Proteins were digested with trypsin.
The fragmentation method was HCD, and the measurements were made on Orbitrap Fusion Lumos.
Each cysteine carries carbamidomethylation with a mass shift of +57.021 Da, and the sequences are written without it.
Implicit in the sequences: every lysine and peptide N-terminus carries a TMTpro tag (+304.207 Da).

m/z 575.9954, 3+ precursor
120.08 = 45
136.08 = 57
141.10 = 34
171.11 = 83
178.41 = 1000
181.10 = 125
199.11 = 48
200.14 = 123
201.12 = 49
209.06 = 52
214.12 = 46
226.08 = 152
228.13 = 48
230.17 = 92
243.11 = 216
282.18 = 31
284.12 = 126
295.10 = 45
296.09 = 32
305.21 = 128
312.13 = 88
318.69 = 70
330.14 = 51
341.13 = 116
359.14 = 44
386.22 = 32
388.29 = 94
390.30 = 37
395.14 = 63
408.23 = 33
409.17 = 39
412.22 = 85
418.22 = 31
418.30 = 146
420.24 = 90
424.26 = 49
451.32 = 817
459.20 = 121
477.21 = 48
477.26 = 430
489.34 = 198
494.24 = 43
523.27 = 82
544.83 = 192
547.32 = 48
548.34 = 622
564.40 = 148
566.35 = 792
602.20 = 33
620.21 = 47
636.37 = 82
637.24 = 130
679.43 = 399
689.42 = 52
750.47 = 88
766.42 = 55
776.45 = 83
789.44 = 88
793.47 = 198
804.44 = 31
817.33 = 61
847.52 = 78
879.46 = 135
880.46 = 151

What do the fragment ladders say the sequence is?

Precursor m/z 575.9954 at 3+ works out to 1724.964 Da neutral mass.

y series, read from the C-terminus, beginning at water plus a proton (19.018):
y1 451.32: +432.30 = K(+304.21)
y2 564.40: +113.08 = L/I
y3 679.43: +115.03 = D
y4 750.47: +71.04 = A
y5 847.52: +97.05 = P
From the last y ion to the whole peptide (MH+): 878.45 = a gap of unknown composition

The b series goes from the N-terminus, and its starting value is a proton (1.007):
b1 418.30: +417.29 = L/I with the terminal +304.21
b2 489.34: +71.04 = A
b3 636.37: +147.03 = M(+15.99)
b5 879.46: +243.09 = a mass that would fit D + Q, or E + N, or G + W

These steps get as far as LAM(ox)<243.09>PADLK, leaving the gaps open. Read L as L or I.

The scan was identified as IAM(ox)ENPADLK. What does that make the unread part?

243.09 Da is EN, whose residues add up to 243.086.
Peptide mass: 1724.963 Da (calculated).

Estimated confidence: 99%
Annotation: y(1) at 451.32, y(2) at 564.40, y(3) at 679.43, y(4) at 750.47, y(5) at 847.52, y(5)^2+ at 424.26, b(1) at 418.30, b(2) at 489.34, b(3) at 636.37, b(5) at 879.46, a(1) at 390.30, internal-PAD at 284.12, tag ion at 305.21, b(5) isotope at 880.46